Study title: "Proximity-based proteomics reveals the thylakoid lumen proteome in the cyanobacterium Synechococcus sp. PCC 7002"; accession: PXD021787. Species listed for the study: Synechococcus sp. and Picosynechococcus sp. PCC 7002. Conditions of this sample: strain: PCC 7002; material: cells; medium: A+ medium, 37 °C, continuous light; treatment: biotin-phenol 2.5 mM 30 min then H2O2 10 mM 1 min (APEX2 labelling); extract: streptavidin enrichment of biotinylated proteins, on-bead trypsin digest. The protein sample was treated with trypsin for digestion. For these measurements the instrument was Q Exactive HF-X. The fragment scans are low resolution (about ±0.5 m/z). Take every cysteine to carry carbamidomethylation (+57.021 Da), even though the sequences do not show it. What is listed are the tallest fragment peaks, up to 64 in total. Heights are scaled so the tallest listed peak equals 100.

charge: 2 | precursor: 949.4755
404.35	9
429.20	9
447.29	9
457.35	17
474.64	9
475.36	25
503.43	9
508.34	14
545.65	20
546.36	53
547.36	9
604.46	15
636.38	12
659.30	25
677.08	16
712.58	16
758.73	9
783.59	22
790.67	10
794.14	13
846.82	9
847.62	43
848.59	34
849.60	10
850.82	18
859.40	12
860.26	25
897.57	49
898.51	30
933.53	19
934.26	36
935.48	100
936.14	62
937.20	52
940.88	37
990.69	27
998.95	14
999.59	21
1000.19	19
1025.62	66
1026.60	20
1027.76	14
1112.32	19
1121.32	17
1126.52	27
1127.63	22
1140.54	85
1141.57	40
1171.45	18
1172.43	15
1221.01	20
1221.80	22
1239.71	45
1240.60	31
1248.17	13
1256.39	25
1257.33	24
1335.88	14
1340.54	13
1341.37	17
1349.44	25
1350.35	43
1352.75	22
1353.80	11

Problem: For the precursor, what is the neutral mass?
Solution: 1896.936 Da, where the mass equals 2 times (m/z − 1.00728).

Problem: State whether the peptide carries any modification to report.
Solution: Yes, list cyclisation to pyroglutamate on the N-terminus.

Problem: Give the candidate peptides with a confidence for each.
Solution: [Gln->pyro-Glu]-QLSYALVDKNFQGFER
Confidence: 99%

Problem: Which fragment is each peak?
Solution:
  1140.54 y9
  1025.62 y8
  546.36 b5
  897.57 y7
  1239.71 y10
  1141.57 y9+i
  940.88 parent-H2O^2
  1240.60 y10+i
  898.51 y7+i
  659.30 b6
  475.36 b4
  1352.75 y11
  783.59 y6
  1026.60 y8+i
  457.35 b4-H2O
  677.08 y11^2
  712.58 y12^2
  508.34 y4
  794.14 y13^2
  636.38 y5
  1353.80 y11+i
  547.36 b5+i
  447.29 a4

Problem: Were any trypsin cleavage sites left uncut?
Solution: 1 in total, after K9.